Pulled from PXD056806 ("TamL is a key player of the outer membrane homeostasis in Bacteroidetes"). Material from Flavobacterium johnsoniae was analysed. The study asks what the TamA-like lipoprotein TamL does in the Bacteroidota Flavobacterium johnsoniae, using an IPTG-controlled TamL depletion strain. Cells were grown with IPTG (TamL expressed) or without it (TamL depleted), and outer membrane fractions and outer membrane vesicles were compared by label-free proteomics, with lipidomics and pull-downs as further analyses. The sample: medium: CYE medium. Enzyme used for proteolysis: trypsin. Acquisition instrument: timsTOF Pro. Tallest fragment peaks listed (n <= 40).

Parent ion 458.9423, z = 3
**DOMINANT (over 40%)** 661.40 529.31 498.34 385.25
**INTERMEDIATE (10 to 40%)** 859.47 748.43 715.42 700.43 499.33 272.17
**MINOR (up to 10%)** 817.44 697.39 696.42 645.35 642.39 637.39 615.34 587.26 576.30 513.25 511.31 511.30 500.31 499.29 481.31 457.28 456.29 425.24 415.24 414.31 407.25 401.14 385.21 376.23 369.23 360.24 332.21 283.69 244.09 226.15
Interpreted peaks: 272.17 [y2] | 385.25 [y3] | 498.34 [y4] | 661.40 [y5] | 748.43 [y6] | 637.39 [y12^2+] | 499.33 [b5] | 481.31 [b5-18] | 697.39 [b8-17] | 859.47 [b9-18]
Match: TKLVGAGSYLLPR
Estimated confidence: almost certain, 99%
Other candidates: none close
Formula: C63H107N17O17 | Precursor error: +1.4 ppm | Explained intensity: 53%